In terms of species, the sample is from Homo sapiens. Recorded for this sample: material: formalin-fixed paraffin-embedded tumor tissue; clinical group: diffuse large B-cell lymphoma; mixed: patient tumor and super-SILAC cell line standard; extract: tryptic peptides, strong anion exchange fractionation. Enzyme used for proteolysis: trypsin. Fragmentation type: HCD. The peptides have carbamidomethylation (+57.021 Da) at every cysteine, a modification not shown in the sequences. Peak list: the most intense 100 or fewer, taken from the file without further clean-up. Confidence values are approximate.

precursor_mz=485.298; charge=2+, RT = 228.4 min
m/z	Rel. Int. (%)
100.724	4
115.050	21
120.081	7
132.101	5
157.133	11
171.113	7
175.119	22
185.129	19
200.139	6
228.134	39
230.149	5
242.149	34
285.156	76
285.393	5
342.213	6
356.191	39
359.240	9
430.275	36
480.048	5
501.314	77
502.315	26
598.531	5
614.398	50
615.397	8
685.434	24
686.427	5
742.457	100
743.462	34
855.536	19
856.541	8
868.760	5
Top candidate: (carb)-ALGALAAALR (near certain)
Formula: C42H76N14O12; Bond coverage: 8 of 9; Protein's organism: Homo sapiens; Order not fixed by the main ion series: A8-L9
Explained peaks: 175.119 (y_1) | 359.240 (y_3) | 430.275 (y_4) | 501.314 (y_5) | 614.398 (y_6) | 685.434 (y_7) | 742.457 (y_8) | 855.536 (y_9) | 115.050 (b_1) | 228.134 (b_2) | 285.156 (b_3) | 356.191 (b_4) | 342.213 (y_3-NH3) | 200.139 (a_2) | 157.133 (AL-CO internal) | 171.113 (LG internal) | 185.129 (AL internal) | 242.149 (LGA internal) | 502.315 (y_5 iso1) | 615.397 (y_6 iso1) | 743.462 (y_8 iso1) | 856.541 (y_9 iso1)